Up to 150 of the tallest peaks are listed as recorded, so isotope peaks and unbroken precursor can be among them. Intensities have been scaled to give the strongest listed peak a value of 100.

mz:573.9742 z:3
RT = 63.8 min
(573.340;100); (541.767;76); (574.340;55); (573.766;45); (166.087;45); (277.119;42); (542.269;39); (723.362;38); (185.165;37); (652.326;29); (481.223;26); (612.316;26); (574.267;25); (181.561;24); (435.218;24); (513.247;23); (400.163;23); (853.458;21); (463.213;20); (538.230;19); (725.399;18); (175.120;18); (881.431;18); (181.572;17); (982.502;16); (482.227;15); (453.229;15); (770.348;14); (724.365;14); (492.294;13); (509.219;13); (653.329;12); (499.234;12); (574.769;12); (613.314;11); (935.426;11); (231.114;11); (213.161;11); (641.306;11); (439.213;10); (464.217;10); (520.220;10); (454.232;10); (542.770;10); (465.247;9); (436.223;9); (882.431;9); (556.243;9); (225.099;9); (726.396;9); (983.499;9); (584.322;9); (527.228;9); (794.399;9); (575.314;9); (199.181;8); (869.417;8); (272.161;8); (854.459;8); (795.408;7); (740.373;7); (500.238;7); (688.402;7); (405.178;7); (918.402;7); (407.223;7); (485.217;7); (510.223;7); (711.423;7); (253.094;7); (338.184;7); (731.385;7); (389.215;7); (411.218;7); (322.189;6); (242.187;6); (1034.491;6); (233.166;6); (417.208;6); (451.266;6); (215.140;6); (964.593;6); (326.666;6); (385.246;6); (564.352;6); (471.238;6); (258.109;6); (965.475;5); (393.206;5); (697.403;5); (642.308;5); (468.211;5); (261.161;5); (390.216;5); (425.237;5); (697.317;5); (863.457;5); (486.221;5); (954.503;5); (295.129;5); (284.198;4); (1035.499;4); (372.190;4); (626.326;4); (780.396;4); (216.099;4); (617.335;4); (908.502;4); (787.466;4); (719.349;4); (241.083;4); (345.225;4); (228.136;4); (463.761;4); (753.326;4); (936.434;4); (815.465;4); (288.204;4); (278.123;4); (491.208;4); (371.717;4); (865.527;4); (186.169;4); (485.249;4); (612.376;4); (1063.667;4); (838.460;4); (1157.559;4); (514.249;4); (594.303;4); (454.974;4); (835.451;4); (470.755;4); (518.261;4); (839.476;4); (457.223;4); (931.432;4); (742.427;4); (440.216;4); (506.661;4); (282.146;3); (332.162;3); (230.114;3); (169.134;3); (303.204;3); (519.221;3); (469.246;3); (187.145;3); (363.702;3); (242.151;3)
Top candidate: ILSHLFQSAAC(+57.02)K(+42.01)FR
Probability: 99%
Elemental formula: C78H122N22O20S
Theoretical neutral mass: 1718.8926 Da
Error: +4.7 ppm
Bonds covered: 10 of 13
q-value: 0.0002
Protein: Phosducin-like protein 2 (PLP2, Q12017)
Taxon: Saccharomyces cerevisiae
Observed mass: 1718.901 Da
Fragment assignments:
175.120,y1
322.189,y2
492.294,y3
652.326,y4
326.666,y4^2+
723.362,y5
794.399,y6
881.431,y7
451.266,b4
564.352,b5
711.423,b6
839.476,b7
463.761,b8^2+
626.326,y10-18^2+
908.502,b8-18
199.181,a2
653.329,y4 M+1
724.365,y5 M+1
795.408,y6 M+1
882.431,y7 M+1

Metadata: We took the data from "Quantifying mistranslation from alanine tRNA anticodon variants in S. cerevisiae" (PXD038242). Sample species: Saccharomyces cerevisiae. The study measures how much alanine is wrongly incorporated into yeast proteins when cells express one of 57 alanine tRNAs with altered anticodons. Each strain carries a single-copy plasmid with one tRNA variant under doxycycline induction, and the proteome is analysed by LC-MS/MS to detect substitutions of the codon-specified amino acid by alanine. The sample: material: cells; medium: medium lacking leucine and uracil. The digest was prepared with trypsin. The mass spectrometer used was Orbitrap Eclipse, with HCD as the fragmentation method.